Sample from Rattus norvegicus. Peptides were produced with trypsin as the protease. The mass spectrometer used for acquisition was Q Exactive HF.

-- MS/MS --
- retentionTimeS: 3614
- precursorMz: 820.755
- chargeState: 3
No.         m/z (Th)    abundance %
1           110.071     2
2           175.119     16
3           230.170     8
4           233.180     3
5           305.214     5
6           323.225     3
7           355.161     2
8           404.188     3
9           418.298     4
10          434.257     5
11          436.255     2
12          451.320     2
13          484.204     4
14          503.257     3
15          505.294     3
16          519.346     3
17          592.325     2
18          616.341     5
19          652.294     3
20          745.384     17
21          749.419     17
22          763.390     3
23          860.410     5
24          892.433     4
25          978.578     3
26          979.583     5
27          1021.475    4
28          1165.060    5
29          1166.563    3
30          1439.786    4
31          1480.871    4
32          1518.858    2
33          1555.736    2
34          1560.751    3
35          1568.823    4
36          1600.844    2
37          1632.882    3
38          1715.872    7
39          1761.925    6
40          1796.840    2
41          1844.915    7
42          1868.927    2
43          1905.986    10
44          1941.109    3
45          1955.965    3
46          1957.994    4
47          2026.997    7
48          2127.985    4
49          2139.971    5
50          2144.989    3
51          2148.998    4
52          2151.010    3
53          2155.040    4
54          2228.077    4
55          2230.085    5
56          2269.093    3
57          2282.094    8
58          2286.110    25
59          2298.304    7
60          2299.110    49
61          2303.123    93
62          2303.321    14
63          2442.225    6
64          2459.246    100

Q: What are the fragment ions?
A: y(6) at 745.38, y(1) at 175.12, b(11) at 1844.92, y(15) at 2027.00, b(10) at 1715.87, y(5) at 616.34, y(7) at 860.41, cleaved tag at 305.21, b(1) at 434.26, y(9) at 1439.79, b(12) at 1957.99, b(7) at 1021.48, y(10) at 1568.82, b(6) at 892.43, y(4) at 503.26, y(14) at 1955.97, b(5) at 763.39, b(15)-NH3 at 2269.09, b(2) at 505.29, y(3) at 404.19, y(13) at 1868.93, b(9) at 1600.84, b(3) at 592.33

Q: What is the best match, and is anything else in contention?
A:
* (tmtpro)-EASGNEEFK(tmtpro)DEIVNDR - 99%

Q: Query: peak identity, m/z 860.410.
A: m/z 860.410: y(7), the last 7 residues (DEIVNDR), charge 1+.